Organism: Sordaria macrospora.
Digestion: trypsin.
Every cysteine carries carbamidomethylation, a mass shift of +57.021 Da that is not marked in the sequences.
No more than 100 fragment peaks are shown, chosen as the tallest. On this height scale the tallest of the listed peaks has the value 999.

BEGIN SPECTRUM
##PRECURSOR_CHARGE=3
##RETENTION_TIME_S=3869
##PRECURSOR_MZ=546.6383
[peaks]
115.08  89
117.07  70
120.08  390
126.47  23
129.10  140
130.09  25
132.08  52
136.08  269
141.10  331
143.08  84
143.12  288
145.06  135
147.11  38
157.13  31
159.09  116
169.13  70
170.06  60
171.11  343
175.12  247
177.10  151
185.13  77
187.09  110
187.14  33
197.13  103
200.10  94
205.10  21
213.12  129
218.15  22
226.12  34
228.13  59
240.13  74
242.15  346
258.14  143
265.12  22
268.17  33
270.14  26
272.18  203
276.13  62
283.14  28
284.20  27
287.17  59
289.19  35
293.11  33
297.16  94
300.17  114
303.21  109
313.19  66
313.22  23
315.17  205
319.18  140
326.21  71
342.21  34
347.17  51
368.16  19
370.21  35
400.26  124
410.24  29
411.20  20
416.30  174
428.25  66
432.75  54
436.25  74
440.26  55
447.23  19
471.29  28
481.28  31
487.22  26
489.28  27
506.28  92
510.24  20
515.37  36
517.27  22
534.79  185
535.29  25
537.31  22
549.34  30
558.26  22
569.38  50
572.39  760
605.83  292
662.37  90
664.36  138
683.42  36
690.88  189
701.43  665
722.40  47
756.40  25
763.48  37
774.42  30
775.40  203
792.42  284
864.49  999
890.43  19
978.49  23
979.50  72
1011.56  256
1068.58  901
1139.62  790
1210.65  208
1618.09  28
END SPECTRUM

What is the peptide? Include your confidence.
SGLGLAAGFYEGVLKR 0.99

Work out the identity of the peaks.
175.12 -> y1; 303.21 -> y2; 416.30 -> y3; 515.37 -> y4; 572.39 -> y5; 701.43 -> y6; 864.49 -> y7; 432.75 -> y7^2; 1011.56 -> y8; 506.28 -> y8^2; 1068.58 -> y9; 534.79 -> y9^2; 1139.62 -> y10; 1210.65 -> y11; 605.83 -> y11^2; 662.37 -> y12^2; 690.88 -> y13^2; 145.06 -> b2; 258.14 -> b3; 315.17 -> b4; 428.25 -> b5; 774.42 -> b9; 683.42 -> y6-H2O; 342.21 -> y6-H2O^2; 240.13 -> b3-H2O; 297.16 -> b4-H2O; 410.24 -> b5-H2O; 481.28 -> b6-H2O; 756.40 -> b9-H2O; 117.07 -> a2; 287.17 -> a4; 400.26 -> a5; 143.08 -> internal AA; 143.12 -> internal GL-CO; 157.13 -> internal LA-CO; 171.11 -> internal GL; 177.10 -> internal GF-CO; 185.13 -> internal LA; 200.10 -> internal AAG; 205.10 -> internal GF; 228.13 -> internal GLG; 242.15 -> internal GLA; 265.12 -> internal YE-CO; 276.13 -> internal AGF; 284.20 -> internal LGL; 293.11 -> internal YE; 313.19 -> internal GLAA; 347.17 -> internal AAGF; 368.16 -> internal GFY; 120.08 -> imm(F); 136.08 -> imm(Y)
Looks chimeric with: LWQDIFAAK [z=2] - 147.11 -> y1; 218.15 -> y2; 289.19 -> y3; 300.17 -> b2; 436.25 -> y4; 549.34 -> y5; 792.42 -> y7